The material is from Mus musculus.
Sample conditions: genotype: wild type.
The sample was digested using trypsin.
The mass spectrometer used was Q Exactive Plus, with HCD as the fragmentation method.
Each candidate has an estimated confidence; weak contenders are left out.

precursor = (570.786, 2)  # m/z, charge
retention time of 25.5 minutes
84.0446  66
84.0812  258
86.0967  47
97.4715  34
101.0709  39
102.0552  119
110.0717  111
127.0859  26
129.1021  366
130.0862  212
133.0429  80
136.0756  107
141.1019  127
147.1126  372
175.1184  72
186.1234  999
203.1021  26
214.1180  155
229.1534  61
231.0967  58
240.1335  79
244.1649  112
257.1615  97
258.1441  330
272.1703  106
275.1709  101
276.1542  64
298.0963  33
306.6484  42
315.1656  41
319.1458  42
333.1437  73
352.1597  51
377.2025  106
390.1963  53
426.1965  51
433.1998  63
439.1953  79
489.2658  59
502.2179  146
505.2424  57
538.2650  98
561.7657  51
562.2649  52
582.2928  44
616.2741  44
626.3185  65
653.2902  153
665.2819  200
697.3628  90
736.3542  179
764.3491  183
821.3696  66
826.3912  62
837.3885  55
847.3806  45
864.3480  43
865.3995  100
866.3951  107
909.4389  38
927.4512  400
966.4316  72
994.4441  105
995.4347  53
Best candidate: [Carbamidomethyl]-GVTEAHVDQK (medium, 65%); alternatively another sequence or form (very low, 35%)
Observed mass: 1139.557 Da
What each peak is:
* 147.1126 = y(1)
* 275.1709 = y(2)
* 390.1963 = y(3)
* 489.2658 = y(4)
* 626.3185 = y(5)
* 697.3628 = y(6)
* 927.4512 = y(8)
* 214.1180 = b(2)
* 315.1656 = b(3)
* 866.3951 = b(8)
* 129.1021 = y(1)-H2O
* 130.0862 = y(1)-NH3
* 257.1615 = y(2)-H2O
* 258.1441 = y(2)-NH3
* 909.4389 = y(8)-H2O
* 426.1965 = b(4)-H2O
* 186.1234 = a(2)
* 562.2649 = p-NH3++
* 203.1021 = internal TE-CO
* 231.0967 = internal TE
* 352.1597 = internal HVD
* 439.1953 = internal TEAH
* 84.0446 = E-H2O immonium
* 84.0812 = K-NH3 immonium
* 101.0709 = Q immonium
* 102.0552 = E immonium
* 110.0717 = H immonium